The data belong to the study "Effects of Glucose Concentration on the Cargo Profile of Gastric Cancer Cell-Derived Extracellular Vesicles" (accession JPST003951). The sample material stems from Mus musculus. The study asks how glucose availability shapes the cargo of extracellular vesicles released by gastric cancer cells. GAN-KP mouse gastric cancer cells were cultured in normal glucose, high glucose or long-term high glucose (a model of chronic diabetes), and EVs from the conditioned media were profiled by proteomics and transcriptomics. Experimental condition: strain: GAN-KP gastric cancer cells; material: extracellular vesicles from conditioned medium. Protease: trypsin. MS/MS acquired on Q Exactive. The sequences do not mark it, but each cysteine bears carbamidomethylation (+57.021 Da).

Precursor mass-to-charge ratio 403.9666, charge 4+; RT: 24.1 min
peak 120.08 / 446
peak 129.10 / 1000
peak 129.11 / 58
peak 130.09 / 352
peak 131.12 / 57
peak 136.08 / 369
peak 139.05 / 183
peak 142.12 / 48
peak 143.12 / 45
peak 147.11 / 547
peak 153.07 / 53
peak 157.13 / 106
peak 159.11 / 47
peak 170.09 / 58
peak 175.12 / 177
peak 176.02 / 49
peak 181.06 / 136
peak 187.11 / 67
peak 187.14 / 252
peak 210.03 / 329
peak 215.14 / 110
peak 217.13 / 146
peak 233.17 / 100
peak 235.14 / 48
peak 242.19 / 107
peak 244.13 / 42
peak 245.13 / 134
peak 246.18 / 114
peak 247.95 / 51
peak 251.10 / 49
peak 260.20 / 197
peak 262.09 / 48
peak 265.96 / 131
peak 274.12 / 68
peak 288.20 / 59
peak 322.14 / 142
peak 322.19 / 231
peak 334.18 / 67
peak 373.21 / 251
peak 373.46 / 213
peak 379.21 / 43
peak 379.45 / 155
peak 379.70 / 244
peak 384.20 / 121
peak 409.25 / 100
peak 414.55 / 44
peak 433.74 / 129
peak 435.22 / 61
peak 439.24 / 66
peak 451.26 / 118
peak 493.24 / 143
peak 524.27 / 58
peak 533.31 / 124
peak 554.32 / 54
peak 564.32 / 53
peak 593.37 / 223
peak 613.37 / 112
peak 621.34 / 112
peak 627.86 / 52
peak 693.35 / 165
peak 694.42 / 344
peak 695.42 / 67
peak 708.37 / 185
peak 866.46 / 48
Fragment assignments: y1 (147.11) | y2 (246.18) | y3 (409.25) | y4 (524.27) | y6(2+) (384.20) | y7 (866.46) | y7(2+) (433.74) | y9(2+) (554.32) | y10(2+) (627.86) | y11(3+) (451.26) | b2 (262.09) | y1-H2O (129.10) | y1-NH3 (130.09) | immonium F (120.08) | immonium Y (136.08)
Best match: NM(ox)PFLKVDKDYVK
ID confidence: 99%
PTMs: oxidation on M2
Elemental formula: C74H117N17O21S
Calculated monoisotopic mass: 1611.8331 Da
Share of listed intensity explained: 37%
Bond coverage: 9 of 12
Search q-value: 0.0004
Protein: Sphingosine-1-phosphate lyase 1 (Sgpl1, Q8R0X7)
Position in protein: 102-114
Organism: Mus musculus
Observed mass: 1611.837 Da